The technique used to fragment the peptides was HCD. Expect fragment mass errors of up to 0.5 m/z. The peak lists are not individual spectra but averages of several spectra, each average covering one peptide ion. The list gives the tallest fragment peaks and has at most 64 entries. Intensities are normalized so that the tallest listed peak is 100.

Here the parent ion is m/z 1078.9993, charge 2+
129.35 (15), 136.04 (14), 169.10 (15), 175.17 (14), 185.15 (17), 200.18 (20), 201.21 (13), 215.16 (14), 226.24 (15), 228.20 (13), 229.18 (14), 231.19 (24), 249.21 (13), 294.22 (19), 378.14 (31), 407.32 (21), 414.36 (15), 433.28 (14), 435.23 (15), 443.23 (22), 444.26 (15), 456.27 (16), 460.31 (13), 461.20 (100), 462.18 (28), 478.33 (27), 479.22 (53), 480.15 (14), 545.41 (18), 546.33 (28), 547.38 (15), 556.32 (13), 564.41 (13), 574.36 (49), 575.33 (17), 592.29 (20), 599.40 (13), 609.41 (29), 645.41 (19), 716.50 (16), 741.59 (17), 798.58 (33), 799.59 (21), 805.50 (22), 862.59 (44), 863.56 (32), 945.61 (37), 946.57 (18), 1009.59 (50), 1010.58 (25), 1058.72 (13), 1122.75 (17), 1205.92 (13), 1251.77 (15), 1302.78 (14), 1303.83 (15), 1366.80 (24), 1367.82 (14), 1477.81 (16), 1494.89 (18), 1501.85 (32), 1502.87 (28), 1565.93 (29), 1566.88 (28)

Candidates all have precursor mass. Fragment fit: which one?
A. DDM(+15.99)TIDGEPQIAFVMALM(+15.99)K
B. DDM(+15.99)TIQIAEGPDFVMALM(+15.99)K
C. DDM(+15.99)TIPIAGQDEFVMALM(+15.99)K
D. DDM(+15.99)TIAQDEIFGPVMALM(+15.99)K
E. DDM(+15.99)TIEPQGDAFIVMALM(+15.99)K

D. Matches among the b and y ions: 10 for A, 10 for B, 11 for C, 16 for D and 10 for E.

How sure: almost certain
Explained peaks: 294.22 [y2 +M(+15.99)K], 407.32 [y3 +L], 478.33 [y4 +A], 609.41 [y5 +M], 805.50 [y7 +PV], 862.59 [y8 +G], 1009.59 [y9 +F], 1122.75 [y10 +I], 1251.77 [y11 +E], 1366.80 [y12 +D], 1494.89 [y13 +Q], 1565.93 [y14 +A], 231.19 [b2 +DD], 378.14 [b3 +M(+15.99)], 479.22 [b4 +T], 592.29 [b5 +I], 460.31 [y4-H2O], 1477.81 [y13-NH3], 461.20 [b4-H2O], 574.36 [b5-H2O], 645.41 [b6-H2O], 564.41 [a5], 462.18 [b4-H2O isotope], 480.15 [b4 isotope], 575.33 [b5-H2O isotope], 1010.58 [y9 isotope], 1367.82 [y12 isotope], 1566.88 [y14 isotope]